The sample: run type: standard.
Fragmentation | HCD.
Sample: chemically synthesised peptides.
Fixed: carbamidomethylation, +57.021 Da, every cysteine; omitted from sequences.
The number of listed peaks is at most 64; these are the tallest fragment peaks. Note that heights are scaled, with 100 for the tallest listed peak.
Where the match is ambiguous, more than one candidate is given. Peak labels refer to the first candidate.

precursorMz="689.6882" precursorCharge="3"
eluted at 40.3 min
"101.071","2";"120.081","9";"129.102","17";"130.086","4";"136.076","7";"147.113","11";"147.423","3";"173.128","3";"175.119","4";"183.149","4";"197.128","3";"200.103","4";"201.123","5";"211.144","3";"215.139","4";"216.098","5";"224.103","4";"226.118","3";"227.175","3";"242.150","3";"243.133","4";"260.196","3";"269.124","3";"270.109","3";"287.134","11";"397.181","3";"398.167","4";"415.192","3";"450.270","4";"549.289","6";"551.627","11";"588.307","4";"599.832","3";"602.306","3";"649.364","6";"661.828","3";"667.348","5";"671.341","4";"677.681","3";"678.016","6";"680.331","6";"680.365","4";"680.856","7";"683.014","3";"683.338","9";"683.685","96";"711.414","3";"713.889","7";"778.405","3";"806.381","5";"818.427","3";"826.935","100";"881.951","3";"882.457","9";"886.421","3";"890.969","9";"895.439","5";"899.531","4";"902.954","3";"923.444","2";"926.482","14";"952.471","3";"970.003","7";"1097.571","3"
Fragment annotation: 101.071 = a1, 120.081 = imm F, 129.102 = y1-H2O, 130.086 = y1-NH3, 136.076 = imm Y, 147.113 = y1, 173.128 = SL-CO internal, 200.103 = AQ internal, 201.123 = SL internal, 216.098 = b2, 226.118 = QP internal, 260.196 = y2, 269.124 = b3-H2O, 270.109 = b3-NH3, 287.134 = b3, 397.181 = b4-H2O, 398.167 = b4-NH3, 415.192 = b4, 599.832 = y10++, 649.364 = y11++, 683.685 = parent-H2O+++, 713.889 = y12++, 778.405 = y13++, 818.427 = y14-NH3++, 826.935 = y14++, 881.951 = y15-H2O++, 882.457 = y15-NH3++, 890.969 = y15++, 926.482 = y16++, 952.471 = b17-NH3++, 970.003 = y17++
Leading candidate: QSAQPEEVYLRQFSGSLK, probability 0.99
Precursor error: -0.2 ppm
Matched intensity: 72%
Cleavages seen: 10 of 17
Residues whose order the peaks leave open: Y9-S16